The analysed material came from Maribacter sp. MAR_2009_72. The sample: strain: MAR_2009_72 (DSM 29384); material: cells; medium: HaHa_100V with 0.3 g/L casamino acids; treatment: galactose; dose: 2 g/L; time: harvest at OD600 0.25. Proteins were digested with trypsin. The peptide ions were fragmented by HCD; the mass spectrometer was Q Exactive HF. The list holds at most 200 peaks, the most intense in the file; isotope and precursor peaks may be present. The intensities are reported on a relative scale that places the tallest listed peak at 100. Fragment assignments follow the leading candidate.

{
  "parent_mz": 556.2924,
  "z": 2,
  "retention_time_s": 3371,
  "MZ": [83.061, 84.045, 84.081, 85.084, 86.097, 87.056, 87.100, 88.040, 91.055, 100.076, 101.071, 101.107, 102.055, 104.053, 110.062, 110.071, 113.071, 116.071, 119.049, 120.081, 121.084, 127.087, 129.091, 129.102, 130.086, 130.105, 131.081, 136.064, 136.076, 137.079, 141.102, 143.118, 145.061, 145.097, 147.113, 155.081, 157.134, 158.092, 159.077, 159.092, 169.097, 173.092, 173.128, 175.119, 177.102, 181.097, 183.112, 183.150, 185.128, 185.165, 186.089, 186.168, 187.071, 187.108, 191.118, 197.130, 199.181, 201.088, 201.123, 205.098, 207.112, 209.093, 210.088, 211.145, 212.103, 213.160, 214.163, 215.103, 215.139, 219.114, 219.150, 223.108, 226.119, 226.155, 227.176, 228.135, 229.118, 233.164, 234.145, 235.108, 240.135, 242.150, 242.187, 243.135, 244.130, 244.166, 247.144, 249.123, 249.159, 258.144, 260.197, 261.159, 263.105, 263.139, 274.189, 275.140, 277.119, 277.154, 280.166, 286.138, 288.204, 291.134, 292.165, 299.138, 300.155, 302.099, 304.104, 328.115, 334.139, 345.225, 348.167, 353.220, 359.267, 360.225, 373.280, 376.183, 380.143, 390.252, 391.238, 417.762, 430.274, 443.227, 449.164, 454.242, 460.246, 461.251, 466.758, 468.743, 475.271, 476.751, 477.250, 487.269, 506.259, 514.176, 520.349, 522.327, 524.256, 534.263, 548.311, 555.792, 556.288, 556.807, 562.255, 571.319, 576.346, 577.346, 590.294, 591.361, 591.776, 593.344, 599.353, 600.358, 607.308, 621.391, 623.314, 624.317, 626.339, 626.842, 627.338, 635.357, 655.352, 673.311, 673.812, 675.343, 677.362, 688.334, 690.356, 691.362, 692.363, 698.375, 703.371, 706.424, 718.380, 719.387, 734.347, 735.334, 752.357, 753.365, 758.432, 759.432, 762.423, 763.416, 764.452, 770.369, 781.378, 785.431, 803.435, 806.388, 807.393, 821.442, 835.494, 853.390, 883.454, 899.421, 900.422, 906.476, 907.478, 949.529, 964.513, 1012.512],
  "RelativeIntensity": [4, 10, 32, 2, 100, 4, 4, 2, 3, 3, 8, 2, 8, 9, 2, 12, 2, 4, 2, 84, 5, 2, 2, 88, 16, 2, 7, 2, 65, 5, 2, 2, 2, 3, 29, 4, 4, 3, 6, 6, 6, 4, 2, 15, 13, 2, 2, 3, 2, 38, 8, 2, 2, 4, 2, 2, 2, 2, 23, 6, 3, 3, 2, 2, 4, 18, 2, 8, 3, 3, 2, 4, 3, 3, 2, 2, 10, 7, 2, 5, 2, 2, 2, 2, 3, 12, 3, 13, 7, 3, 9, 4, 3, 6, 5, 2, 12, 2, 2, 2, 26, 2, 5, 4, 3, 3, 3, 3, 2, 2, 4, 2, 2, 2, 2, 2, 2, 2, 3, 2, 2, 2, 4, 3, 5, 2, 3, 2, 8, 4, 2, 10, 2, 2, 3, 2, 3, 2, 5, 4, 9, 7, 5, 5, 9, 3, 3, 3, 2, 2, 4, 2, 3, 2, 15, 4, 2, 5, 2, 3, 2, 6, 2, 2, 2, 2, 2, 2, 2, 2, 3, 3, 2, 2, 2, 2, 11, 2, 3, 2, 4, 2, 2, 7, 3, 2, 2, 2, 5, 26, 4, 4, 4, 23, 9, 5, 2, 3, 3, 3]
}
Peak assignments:
Imm-L/I 86.097
Imm-F 120.081
Imm-Y 136.076
a2+ 185.165
y2+ 288.204
y7+ 899.421
b2+ 213.160
y5+ 623.314
y1+ 175.119
y6+ 752.357
Imm-E-H2O 84.045
y7+ isotope 900.422
p++ 556.288
Imm-E 102.055
Imm-F isotope 121.084
y4+ 460.246
Imm-Y isotope 137.079
y5+ isotope 624.317
Imm-L/I isotope 87.100
y1-NH3+ 158.092
y8+ 1012.512
y6+ isotope 753.365
y4+ isotope 461.251
y6-NH3+ 735.334
a2+ isotope 186.168
b3+ 360.225
int GDI 286.138
Imm-D 88.040
y4-NH3+ 443.227
y6-H2O+ 734.347
b2+ isotope 214.163
Best hit: VLFEYGDIR
Confidence: low, 50%
Next best: VLFEYGDLR, low, 50%
Neutral mass: 1110.570 Da